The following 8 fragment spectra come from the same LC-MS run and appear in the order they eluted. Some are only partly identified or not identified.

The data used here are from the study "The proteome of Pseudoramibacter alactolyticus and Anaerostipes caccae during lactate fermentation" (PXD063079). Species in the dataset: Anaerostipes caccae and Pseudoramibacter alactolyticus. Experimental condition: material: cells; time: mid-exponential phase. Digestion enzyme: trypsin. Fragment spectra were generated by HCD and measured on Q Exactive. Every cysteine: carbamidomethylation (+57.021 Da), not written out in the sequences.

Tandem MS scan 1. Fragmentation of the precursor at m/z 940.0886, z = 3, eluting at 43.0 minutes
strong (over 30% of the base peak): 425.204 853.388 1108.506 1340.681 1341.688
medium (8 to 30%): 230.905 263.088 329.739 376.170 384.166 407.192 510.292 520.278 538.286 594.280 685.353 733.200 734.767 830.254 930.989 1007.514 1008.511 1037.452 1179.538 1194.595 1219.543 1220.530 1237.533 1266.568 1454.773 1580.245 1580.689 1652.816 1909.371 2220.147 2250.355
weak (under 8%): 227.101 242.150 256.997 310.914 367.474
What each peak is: 263.088 -> b2+; 376.170 -> b3+; 853.388 -> y7+; 1108.506 -> y10+; 1179.538 -> y11+; 1237.533 -> b12+; 1266.568 -> y12+; 1580.689 -> y15+
Rank 1: MMIANATGCSSIWGASAPASPYCTNAK isolated at M+1
Reliability: 0.90
Alternatives: none
Cleavages seen: 7 of 26 | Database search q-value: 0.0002 | Precursor neutral mass: 2817.244 Da (M+1 peak) | Order not fixed by the main ion series: A4-I12, W13-A15, P18-S20, P21-K27

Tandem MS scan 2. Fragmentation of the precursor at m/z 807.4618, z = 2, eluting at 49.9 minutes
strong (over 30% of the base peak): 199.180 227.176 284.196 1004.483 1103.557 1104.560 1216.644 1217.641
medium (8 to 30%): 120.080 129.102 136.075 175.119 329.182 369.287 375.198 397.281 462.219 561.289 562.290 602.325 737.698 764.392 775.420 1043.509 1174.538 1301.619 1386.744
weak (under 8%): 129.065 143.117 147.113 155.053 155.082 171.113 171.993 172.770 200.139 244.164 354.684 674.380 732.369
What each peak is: 129.102 -> y1-H2O+; 143.117 -> internal-LG-CO; 147.113 -> y1+; 171.113 -> internal-LG; 199.180 -> a2+; 200.139 -> y2-H2O+; 227.176 -> b2+; 284.196 -> b3+; 329.182 -> y3-H2O+; 369.287 -> a4+; 397.281 -> b4+; 462.219 -> y4+; 561.289 -> y5+; 562.290 -> y5+ isotope; 775.420 -> y7+; 1004.483 -> y9+; 1103.557 -> y10+; 1104.560 -> y10+ isotope; 1216.644 -> y11+; 1217.641 -> y11+ isotope; 1386.744 -> y13+
Rank 1: ILGLIVNDTLVDEAK isolated at M+1
Reliability: 0.99
Alternatives: none
Cleavages seen: 9 of 14 | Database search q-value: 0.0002 | Precursor neutral mass: 1612.909 Da (M+1 peak) | Order not fixed by the main ion series: N7-D8, T9-L10, D12-A14

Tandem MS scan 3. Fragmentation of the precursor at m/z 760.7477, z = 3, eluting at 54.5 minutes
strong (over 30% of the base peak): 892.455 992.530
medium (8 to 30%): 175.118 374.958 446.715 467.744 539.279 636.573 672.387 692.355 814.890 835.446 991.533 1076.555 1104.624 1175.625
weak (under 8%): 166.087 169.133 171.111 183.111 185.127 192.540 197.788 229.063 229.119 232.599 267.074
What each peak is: 175.118 -> y1+; 446.715 -> b9++; 672.387 -> y6+; 692.355 -> b7+; 835.446 -> y7+; 892.455 -> y8+; 991.533 -> y9+; 992.530 -> y9+ isotope; 1076.555 -> b11+; 1104.624 -> y10+; 1175.625 -> b12+
Rank 1: ANHQAGIEAIAVIVGYQAQAVR isolated at M+1
Reliability: 0.90
Alternatives: none
Cleavages seen: 9 of 21 | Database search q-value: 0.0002 | Precursor neutral mass: 2279.221 Da (M+1 peak) | Order not fixed by the main ion series: A1-I7, E8-A9, I10-A11, Q17-V21

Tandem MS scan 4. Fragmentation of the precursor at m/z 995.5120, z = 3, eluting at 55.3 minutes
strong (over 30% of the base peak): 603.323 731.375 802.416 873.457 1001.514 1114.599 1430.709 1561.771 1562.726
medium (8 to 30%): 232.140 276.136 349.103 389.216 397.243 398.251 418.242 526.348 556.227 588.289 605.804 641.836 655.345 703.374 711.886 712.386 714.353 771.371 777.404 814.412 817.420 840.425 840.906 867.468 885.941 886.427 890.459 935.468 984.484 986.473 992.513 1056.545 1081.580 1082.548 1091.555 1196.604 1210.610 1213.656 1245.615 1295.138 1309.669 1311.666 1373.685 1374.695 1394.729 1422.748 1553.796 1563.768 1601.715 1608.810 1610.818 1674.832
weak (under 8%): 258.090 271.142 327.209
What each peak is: 232.140 -> y2+; 271.142 -> internal-QAA; 349.103 -> internal-MGC; 398.251 -> b4+; 418.242 -> y4+; 526.348 -> b5+; 556.227 -> internal-PEDVD; 603.323 -> y6+; 605.804 -> b11++; 655.345 -> b12++; 703.374 -> b13-NH3++; 711.886 -> b13++; 712.386 -> b13++ isotope; 714.353 -> y7-NH3+; 731.375 -> y7+; 777.404 -> b14++; 802.416 -> y8+; 867.468 -> b8+; 873.457 -> y9+; 885.941 -> b16++; 935.468 -> b17++; 984.484 -> y10-NH3+; 1001.514 -> y10+; 1081.580 -> b10+; 1082.548 -> b20-H2O++; 1091.555 -> b20++; 1114.599 -> y11+; 1210.610 -> b11+; 1213.656 -> y12+; 1309.669 -> b12+; 1373.685 -> y13+; 1374.695 -> y13+ isotope; 1422.748 -> b13+; 1430.709 -> y14+; 1553.796 -> b14+; 1561.771 -> y15+; 1610.818 -> b15+; 1674.832 -> y16+
Rank 1: RAGIKPEDVDEVLMGCVLQAAQGQSVGR isolated at M+1
Reliability: 0.99
Alternatives: none
Cleavages seen: 18 of 27 | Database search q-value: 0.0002 | Precursor neutral mass: 2983.514 Da (M+1 peak) | Order not fixed by the main ion series: R1-I4, P6-D8, V9-D10, G23-Q24, S25-V26, G27-R28

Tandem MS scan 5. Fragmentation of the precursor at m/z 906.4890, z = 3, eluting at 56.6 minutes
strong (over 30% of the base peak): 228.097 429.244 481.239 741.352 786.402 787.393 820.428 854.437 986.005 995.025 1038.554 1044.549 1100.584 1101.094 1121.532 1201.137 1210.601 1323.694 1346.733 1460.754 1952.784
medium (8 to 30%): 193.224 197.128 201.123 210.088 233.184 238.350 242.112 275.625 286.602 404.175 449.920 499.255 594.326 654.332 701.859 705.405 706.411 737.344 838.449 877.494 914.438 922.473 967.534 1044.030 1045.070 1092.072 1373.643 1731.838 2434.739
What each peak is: 228.097 -> b3-H2O+; 404.175 -> b5+; 499.255 -> b6-H2O+; 654.332 -> y6+; 741.352 -> y7+; 854.437 -> y8+; 967.534 -> y9+; 986.005 -> y19-NH3++; 1038.554 -> y10+; 1044.030 -> y20++; 1092.072 -> y21-NH3++; 1100.584 -> y21++; 1101.094 -> y21++ isotope; 1210.601 -> y12+; 1323.694 -> y13+; 1460.754 -> y14+
Rank 1: GSTASILVQQGTLHLGDAILSGTTYGR isolated at M+1
Reliability: 0.55
Alternatives: GSTASILVQ(deam)QGTLHLGDAILSGTTYGR 0.15; GSTASILVQQ(deam)GTLHLGDAILSGTTYGR 0.15
Either deamidation, or the instrument picked a heavier isotope.
Precursor neutral mass: 2716.445 Da (M+1 peak)

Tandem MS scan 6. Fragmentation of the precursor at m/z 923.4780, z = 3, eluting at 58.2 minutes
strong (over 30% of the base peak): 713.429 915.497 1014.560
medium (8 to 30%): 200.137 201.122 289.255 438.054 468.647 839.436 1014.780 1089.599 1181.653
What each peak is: 713.429 -> y6+; 915.497 -> y8+; 1014.560 -> y9+
Rank 1: GTWSNGTHVAQTTLANIVSDPTLLNR isolated at M+2
Reliability: 0.35
Alternatives: GTWSN(deam)GTHVAQTTLANIVSDPTLLNR isolated at M+1 0.20; another sequence or form 0.45
Either deamidation, or the instrument picked a heavier isotope.
Precursor neutral mass: 2767.412 Da (M+2 peak)

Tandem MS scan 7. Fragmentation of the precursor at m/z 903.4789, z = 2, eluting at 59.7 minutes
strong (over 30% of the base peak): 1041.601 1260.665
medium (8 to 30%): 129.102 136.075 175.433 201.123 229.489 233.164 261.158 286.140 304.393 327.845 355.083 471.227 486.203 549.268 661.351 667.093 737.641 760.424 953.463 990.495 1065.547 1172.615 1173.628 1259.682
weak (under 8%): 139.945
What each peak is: 129.102 -> y1-H2O+; 286.140 -> b3+; 661.351 -> y7+; 760.424 -> y8+; 1041.601 -> y11+; 1172.615 -> y12+; 1173.628 -> y12+ isotope; 1259.682 -> y13+
Rank 1: GDLFLSMPAIVGASGIEK isolated at M+1
Reliability: 0.90
Alternatives: none
Cleavages seen: 6 of 17 | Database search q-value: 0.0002 | Precursor neutral mass: 1804.943 Da (M+1 peak) | Order not fixed by the main ion series: G1-L3, F4-L5, P8-I10, G12-K18

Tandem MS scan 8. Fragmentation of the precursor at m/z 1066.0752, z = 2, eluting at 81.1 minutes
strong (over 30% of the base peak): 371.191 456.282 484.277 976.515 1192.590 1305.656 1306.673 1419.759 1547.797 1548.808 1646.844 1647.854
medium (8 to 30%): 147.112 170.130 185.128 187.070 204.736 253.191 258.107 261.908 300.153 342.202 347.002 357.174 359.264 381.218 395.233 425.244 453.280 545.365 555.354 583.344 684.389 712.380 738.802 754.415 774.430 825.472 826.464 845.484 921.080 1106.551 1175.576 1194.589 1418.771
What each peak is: 147.112 -> y1+; 185.128 -> b2+; 187.070 -> internal-EG; 258.107 -> internal-AEG; 300.153 -> internal-EGI; 342.202 -> internal-IVE; 359.264 -> y3+; 371.191 -> b4+; 456.282 -> a5+; 484.277 -> b5+; 545.365 -> y5+; 583.344 -> b6+; 684.389 -> a7+; 712.380 -> b7+; 774.430 -> y7+; 825.472 -> b8+; 845.484 -> y8+; 976.515 -> y9+; 1175.576 -> y11-NH3+; 1192.590 -> y11+; 1305.656 -> y12+; 1418.771 -> y13+; 1547.797 -> y14+; 1548.808 -> y14+ isotope; 1646.844 -> y15+; 1647.854 -> y15+ isotope
Rank 1: LAEGIVELISEMANDSVVIK isolated at M+1
Reliability: 0.99
Alternatives: none
Cleavages seen: 13 of 19 | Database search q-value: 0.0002 | Precursor neutral mass: 2130.136 Da (M+1 peak) | Order not fixed by the main ion series: L1-A2, E3-G4, S10-E11, N14-D15, S16-V17, V18-I19